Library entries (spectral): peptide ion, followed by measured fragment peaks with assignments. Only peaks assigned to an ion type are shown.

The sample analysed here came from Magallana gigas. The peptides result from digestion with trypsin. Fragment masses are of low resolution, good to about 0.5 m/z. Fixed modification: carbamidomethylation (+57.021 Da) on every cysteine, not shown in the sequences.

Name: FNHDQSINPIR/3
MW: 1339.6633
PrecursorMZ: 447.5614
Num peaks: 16
175.2 2 y1+
250.2 11 y4++
306.8 8 y5++
385.3 36 y3+
386.3 7 y3+ 13C
398.9 15 y10+++ or b3+
412.9 52 b7-H2O++
421.8 45 b7++
469.9 16 b8-H2O++
478.8 17 b8++
499.3 100 y4+
500.3 23 y4+ 13C
612.4 5 y5+
642.2 3 b5+
729.3 7 b6+
842.4 4 b7+
Match probability: 99%